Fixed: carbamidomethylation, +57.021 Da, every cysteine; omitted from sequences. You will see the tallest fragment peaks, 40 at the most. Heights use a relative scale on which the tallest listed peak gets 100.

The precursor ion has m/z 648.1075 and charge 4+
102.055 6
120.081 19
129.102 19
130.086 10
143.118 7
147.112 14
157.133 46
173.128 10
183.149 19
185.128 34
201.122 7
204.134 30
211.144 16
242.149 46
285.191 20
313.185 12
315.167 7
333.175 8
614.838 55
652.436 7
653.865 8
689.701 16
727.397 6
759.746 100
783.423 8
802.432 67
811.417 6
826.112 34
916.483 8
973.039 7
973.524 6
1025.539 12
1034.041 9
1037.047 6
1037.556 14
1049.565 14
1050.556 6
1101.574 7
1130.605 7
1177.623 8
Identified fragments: {"y1+": 147.112, "y2+": 204.134, "y3+": 333.175, "y11++": 614.838, "y18++": 1034.041, "y18+++": 689.701, "y19+++": 727.397, "y20+++": 759.746, "y21+++": 783.423, "y22+++": 802.432, "y23+++": 826.112, "b2+": 185.128, "b3+": 242.149, "b4+": 313.185, "y1-H2O+": 129.102, "y1-NH3+": 130.086, "y3-H2O+": 315.167, "y18-NH3++": 1025.539, "y20-NH3++": 1130.605, "a2+": 157.133, "a4+": 285.191, "int PL-CO": 183.149, "int PL": 211.144, "immonium E": 102.055}
Rank 1: LAGAPLPEDRIIDGRDLMPLLEGK, probability 0.90
PTMs: none
Molecular formula: C114H193N31O35S
Theoretical neutral mass: 2588.3996 Da
Protein: Steryl-sulfatase (STS, P08842)
Protein's organism: Homo sapiens
Order not shown by the fragments: P7-D13, G14-L21

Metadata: The sample was obtained from Homo sapiens. Sample details: material: colorectal tissue, microdissected cells (FFPE); clinical group: normal mucosa. Protein digestion was performed with trypsin. Fragment ions were generated by HCD.